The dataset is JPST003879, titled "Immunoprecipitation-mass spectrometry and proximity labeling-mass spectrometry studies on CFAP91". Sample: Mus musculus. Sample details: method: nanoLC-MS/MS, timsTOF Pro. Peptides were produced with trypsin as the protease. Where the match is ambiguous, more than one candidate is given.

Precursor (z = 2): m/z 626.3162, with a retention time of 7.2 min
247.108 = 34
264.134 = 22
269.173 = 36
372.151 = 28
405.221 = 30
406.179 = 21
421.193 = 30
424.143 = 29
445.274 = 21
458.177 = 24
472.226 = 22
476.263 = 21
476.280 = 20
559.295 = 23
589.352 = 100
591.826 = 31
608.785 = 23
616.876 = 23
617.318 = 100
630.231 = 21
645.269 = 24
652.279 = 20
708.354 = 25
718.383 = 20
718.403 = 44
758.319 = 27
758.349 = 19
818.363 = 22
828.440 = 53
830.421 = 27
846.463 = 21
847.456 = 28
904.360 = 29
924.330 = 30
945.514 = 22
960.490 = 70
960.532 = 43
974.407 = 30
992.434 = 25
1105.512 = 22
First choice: QYNQEITDLK [secure]
PTMs: none
Calculated mass: 1250.6143 Da
Backbone bonds with an ion: 7 of 9
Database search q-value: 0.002
Protein: Piwi-like protein 1 (Piwil1, Q9JMB7)
Position in protein: 350-359
Taxon: Mus musculus
Order taken from the database: Q1-Y2, T7-D8
Fragment ions: a2 (264.134); int(NQE) (372.151); b3 (406.179); y4 (476.263); y5 (589.352); p-H2O^2 (617.318); b5-H2O (645.269); y6 (718.403); b6-H2O (758.349); y7-H2O (828.440); y7 (846.463); y8 (960.490); b8-H2O (974.407); b8 (992.434); b9 (1105.512)